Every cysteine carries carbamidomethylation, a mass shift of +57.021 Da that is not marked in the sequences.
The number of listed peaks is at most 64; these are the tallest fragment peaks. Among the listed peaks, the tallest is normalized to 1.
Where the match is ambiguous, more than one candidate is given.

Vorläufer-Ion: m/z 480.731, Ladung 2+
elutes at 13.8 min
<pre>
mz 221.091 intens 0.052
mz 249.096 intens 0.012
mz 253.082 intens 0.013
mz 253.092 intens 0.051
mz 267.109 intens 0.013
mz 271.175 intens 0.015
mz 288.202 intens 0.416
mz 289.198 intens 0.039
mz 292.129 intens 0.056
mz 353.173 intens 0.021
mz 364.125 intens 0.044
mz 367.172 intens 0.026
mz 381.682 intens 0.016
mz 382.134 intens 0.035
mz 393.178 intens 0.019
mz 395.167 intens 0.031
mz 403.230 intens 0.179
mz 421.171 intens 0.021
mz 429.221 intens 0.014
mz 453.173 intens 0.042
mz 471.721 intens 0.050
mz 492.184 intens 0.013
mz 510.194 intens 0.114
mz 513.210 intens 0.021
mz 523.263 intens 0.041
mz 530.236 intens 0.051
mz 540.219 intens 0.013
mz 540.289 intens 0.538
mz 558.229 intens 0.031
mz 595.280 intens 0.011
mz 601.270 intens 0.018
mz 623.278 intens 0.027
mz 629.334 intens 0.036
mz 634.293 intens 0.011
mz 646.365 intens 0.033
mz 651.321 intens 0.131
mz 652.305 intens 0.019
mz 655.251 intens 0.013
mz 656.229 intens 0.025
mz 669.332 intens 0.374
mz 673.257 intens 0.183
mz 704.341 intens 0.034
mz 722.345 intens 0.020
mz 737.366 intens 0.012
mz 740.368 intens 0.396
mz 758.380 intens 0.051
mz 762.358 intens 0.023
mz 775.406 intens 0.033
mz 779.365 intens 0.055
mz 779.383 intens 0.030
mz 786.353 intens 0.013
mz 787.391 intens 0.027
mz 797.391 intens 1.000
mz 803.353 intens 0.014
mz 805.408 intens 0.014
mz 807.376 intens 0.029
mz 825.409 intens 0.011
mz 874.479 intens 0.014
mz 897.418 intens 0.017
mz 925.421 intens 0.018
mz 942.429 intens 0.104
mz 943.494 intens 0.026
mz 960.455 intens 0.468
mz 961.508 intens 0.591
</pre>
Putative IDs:
#1 YGAEHDIR: firm, 99%
Calculated mass: 959.4461 Da | Matched intensity: 74% | From protein: Transcription termination/antitermination protein NusA (nusA, A0A0H3C3M7) | Precursor neutral mass: 959.447 Da | Order not shown by the fragments: I7-R8
Matched peaks: 221.091 = b2, 249.096 = int(EH-H2O), 253.092 = int(HD), 267.109 = int(EH), 271.175 = y2-NH3, 288.202 = y2, 292.129 = b3, 364.125 = int(EHD-H2O), 382.134 = int(EHD), 393.178 = a4, 395.167 = int(GAEH), 403.230 = y3, 421.171 = b4, 453.173 = int(AEHD), 471.721 = precursor-H2O^2, 523.263 = y4-NH3, 530.236 = a5, 540.219 = b5-H2O, 540.289 = y4, 558.229 = b5, 651.321 = y5-H2O, 652.305 = y5-NH3, 655.251 = b6-H2O, 669.332 = y5, 673.257 = b6, 740.368 = y6, 779.383 = y7-H2O, 797.391 = y7, 960.455 = precursor
Likely co-fragmented peptide: SVESIRDR, 2+, precursor 481.26. Ions: 646.365 = y5, 775.406 = y6, 787.391 = b7, 874.479 = y7

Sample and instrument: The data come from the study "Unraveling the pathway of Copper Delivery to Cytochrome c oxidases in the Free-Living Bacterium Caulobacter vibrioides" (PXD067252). The sample is from Caulobacter vibrioides NA1000. Sample conditions: strain: NA1000; material: whole cells. enzyme=trypsin. MS instrument: timsTOF Pro.